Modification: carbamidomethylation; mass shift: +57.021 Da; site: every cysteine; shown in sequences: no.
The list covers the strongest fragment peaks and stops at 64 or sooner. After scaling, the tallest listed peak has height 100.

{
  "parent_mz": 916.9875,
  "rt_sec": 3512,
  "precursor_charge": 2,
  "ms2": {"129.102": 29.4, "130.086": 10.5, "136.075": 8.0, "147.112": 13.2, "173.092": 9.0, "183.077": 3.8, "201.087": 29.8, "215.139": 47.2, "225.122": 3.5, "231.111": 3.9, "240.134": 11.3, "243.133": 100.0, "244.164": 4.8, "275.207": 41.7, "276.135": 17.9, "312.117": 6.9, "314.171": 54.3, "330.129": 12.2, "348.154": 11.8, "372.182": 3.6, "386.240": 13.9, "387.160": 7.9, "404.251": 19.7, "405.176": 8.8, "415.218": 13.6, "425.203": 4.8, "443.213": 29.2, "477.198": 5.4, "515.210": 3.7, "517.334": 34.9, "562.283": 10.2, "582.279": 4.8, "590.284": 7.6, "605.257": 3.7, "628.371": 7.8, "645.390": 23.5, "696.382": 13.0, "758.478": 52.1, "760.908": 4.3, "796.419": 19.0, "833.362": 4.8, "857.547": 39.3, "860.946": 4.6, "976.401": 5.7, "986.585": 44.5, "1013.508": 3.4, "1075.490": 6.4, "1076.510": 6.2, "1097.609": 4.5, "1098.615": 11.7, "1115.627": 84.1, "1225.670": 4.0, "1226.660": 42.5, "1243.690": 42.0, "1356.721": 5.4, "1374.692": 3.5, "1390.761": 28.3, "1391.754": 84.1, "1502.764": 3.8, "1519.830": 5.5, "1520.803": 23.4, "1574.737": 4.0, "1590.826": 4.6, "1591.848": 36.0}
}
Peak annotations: y1 (147.112), y2 (275.207), y3 (404.251), y4 (517.334), y5 (645.390), y6 (758.478), y7 (857.547), y8 (986.585), y9 (1115.627), y10 (1243.690), y11 (1390.761), y13 (1590.826), b2 (243.133), b3 (314.171), b4 (443.213), b5 (590.284), b9 (1075.490), y1-H2O (129.102), y1-NH3 (130.086), y3-H2O (386.240), y5-NH3 (628.371), y9-H2O (1097.609), y9-NH3 (1098.615), y10-H2O (1225.670), y10-NH3 (1226.660), y12-NH3 (1502.764), b2-H2O (225.122), b4-H2O (425.203), a2 (215.139), a4 (415.218), a5 (562.283), int. EA-CO (173.092), int. EA-H2O (183.077), int. EA (201.087), int. FQ (276.135), int. EAE-H2O (312.117), int. EAE (330.129), int. AEF (348.154), int. EFQ (405.176), int. EAEF (477.198)
Leading candidate: LEAEFQEEVLQLEKK, 99%
Modified residues: none | Precursor error: +2.0 ppm | Explained intensity: 77% | Cleavages seen: 13 of 14 | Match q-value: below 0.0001 | From protein: Nucleosome assembly protein (SMACR_04506, A0A8S9A309) | Precursor neutral mass: 1831.960 Da

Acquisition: Sample: Sordaria macrospora. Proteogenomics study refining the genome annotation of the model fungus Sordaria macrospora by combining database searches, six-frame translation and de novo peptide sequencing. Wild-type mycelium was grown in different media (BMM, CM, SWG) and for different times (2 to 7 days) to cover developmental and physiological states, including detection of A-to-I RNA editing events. Sample details: strain: R19027 (wild type); genotype: wild type; genome: PRJNA391581; material: mycelium; time: 7 days; medium: BMM liquid medium; method: trypsin digestion, pH 8. The sample was digested using trypsin.